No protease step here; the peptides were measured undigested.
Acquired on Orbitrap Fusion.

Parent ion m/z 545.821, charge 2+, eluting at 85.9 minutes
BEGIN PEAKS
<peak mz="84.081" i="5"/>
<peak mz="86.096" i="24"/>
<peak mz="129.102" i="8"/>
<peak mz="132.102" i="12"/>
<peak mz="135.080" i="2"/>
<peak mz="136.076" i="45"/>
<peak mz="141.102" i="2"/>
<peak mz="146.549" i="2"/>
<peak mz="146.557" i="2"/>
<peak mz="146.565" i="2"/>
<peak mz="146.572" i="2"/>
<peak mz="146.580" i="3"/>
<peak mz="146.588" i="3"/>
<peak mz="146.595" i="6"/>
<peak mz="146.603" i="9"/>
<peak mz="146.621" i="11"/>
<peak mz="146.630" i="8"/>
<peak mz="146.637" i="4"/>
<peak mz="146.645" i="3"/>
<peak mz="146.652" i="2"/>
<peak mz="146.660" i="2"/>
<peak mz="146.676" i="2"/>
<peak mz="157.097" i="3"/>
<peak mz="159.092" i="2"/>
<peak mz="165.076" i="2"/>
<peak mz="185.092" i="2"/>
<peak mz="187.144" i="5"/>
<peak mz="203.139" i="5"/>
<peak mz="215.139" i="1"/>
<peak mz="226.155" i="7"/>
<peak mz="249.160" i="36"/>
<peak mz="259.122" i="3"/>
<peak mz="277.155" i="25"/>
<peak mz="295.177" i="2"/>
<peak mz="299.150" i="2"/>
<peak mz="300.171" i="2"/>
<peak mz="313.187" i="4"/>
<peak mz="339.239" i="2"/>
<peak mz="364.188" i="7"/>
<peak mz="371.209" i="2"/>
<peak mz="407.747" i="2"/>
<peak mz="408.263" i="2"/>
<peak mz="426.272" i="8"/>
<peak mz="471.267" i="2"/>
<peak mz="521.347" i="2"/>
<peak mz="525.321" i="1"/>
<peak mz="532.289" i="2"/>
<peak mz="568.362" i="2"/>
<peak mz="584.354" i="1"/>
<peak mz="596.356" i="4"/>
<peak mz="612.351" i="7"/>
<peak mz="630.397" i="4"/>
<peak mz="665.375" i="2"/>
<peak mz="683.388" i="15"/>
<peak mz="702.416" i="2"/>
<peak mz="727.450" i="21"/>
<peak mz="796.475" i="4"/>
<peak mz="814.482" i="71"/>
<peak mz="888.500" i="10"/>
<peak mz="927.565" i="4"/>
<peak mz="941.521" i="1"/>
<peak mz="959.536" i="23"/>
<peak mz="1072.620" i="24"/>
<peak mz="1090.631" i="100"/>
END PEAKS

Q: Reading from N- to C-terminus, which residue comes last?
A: L/I (leucine or isoleucine).

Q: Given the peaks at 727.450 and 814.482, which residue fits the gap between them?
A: The gap is 87.032, which matches serine (S), residue mass 87.032.

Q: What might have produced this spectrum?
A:
- YLSPKLWAL (99%)

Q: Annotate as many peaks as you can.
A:
132.102 → y(1) +L
203.139 → y(2) +A
630.397 → y(5) +KLW
727.450 → y(6) +P
814.482 → y(7) +S
407.747 → y(7)++
927.565 → y(8) +L
277.155 → b(2) +YL
364.188 → b(3) +S
702.416 → b(6) +PKL
888.500 → b(7) +W
959.536 → b(8) +A
371.209 → y(3)-H2O
796.475 → y(7)-H2O
941.521 → b(8)-H2O
471.267 → b(8)-H2O++
249.160 → a(2)
1090.631 → parent
157.097 → int. SP-CO
185.092 → int. SP
226.155 → int. PK
295.177 → int. SPK-H2O
300.171 → int. LW
313.187 → int. SPK
339.239 → int. PKL
426.272 → int. LSPK
525.321 → int. PKLW
596.356 → int. PKLWA
84.081 → immonium K-NH3
86.096 → immonium L/I
136.076 → immonium Y
159.092 → immonium W

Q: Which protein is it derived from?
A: La-related protein 6 (LARP6, Q9BRS8), residues 192 to 200.

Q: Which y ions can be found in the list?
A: y1, y2, y5, y6, y7 and y8.